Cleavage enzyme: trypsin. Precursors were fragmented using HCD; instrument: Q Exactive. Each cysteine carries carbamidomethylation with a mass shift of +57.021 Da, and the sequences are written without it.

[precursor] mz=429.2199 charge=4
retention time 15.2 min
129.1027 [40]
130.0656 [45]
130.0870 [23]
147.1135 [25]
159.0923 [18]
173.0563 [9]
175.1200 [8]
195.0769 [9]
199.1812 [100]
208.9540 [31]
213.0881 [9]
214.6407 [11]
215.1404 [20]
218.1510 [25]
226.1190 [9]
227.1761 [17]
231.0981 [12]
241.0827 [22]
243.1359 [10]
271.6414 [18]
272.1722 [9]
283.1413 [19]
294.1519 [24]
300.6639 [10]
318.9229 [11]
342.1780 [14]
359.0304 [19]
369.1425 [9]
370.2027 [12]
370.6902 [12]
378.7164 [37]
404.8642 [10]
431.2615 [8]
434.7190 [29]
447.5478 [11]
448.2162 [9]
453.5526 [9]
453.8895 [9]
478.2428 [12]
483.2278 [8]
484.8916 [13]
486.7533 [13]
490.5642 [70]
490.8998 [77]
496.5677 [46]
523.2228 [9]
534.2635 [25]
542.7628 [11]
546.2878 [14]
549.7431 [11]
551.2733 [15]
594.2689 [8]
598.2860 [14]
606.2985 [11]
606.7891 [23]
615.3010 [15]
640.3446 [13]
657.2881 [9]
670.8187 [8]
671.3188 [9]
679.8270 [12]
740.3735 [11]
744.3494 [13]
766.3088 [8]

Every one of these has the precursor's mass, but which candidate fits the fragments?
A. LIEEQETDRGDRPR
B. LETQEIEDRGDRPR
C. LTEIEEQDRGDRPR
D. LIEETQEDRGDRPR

A fits best.

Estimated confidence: 99%
Assigned peaks: y1 175.12 | a2 199.18 | y3^2 214.64 | b2 227.18 | y2 272.17 | y5^2 300.66 | y6-17^2 370.20 | y6^2 378.72 | y11^3 453.55 | y11^3 isotope 453.89 | y8-17^2 478.24 | y8^2 486.75 | y12^3 496.57 | y13^3 534.26 | y9-17^2 542.76 | y9^2 551.27 | y10-18^2 606.30 | y10-17^2 606.79 | y10^2 615.30 | y11-18^2 670.82 | y11-17^2 671.32 | y11^2 679.83 | y12^2 744.35